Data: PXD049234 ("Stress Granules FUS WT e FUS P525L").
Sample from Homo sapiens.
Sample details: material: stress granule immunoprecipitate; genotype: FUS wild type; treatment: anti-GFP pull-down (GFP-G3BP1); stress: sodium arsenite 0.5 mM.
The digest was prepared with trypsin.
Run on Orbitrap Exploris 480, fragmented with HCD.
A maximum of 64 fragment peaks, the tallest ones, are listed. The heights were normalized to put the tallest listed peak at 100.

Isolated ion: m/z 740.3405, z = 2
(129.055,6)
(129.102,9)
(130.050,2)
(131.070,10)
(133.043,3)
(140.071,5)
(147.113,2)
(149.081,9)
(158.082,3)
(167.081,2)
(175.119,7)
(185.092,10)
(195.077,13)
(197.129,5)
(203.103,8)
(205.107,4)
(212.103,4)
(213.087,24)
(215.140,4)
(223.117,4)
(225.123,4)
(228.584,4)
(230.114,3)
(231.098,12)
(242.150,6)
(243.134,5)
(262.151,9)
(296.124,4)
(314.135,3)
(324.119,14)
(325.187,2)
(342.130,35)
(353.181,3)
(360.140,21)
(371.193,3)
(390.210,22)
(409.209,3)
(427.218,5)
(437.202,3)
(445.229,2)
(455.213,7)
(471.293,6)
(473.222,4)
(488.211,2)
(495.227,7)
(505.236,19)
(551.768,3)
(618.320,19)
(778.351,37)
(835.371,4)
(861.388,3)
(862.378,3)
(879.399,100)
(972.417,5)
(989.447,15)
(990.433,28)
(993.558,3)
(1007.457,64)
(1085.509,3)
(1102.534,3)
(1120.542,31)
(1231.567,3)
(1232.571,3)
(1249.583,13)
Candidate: ETELQTC(cam)LDQSR
Probability correct: 99%
Molecular formula: C58H98N18O25S | Explained intensity: 79% | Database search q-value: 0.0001 | Species: Homo sapiens | Measured neutral mass: 1478.666 Da | Order taken from the database: E1-T2
Peaks accounted for:
(129.055,6) "unassigned"
(129.102,9) "unassigned"
(130.050,2) "unassigned"
(131.070,10) "unassigned"
(133.043,3) "imm. C(cam)"
(140.071,5) "unassigned"
(147.113,2) "unassigned"
(149.081,9) "unassigned"
(158.082,3) "unassigned"
(167.081,2) "unassigned"
(175.119,7) "y1"
(185.092,10) "unassigned"
(195.077,13) "unassigned"
(197.129,5) "unassigned"
(203.103,8) "a2"
(205.107,4) "unassigned"
(212.103,4) "int(QT-H2O)"
(213.087,24) "b2-H2O"
(215.140,4) "int(EL-CO)"
(223.117,4) "unassigned"
(225.123,4) "int(EL-H2O)"
(228.584,4) "unassigned"
(230.114,3) "int(QT)"
(231.098,12) "b2"
(242.150,6) "int(LQ)"
(243.134,5) "int(EL)"
(262.151,9) "y2"
(296.124,4) "unassigned"
(314.135,3) "unassigned"
(324.119,14) "unassigned"
(325.187,2) "unassigned"
(342.130,35) "b3-H2O"
(353.181,3) "int(ELQ-H2O)"
(360.140,21) "b3"
(371.193,3) "int(ELQ)"
(390.210,22) "y3"
(409.209,3) "unassigned"
(427.218,5) "unassigned"
(437.202,3) "unassigned"
(445.229,2) "a4"
(455.213,7) "b4-H2O"
(471.293,6) "unassigned"
(473.222,4) "b4"
(488.211,2) "y4-NH3"
(495.227,7) "y8-H2O^2"
(505.236,19) "y4"
(551.768,3) "y9-H2O^2"
(618.320,19) "y5"
(778.351,37) "y6"
(835.371,4) "unassigned"
(861.388,3) "y7-H2O"
(862.378,3) "unassigned"
(879.399,100) "y7"
(972.417,5) "unassigned"
(989.447,15) "y8-H2O"
(990.433,28) "y8-NH3"
(993.558,3) "unassigned"
(1007.457,64) "y8"
(1085.509,3) "unassigned"
(1102.534,3) "y9-H2O"
(1120.542,31) "y9"
(1231.567,3) "y10-H2O"
(1232.571,3) "y10-H2O M+1"
(1249.583,13) "y10"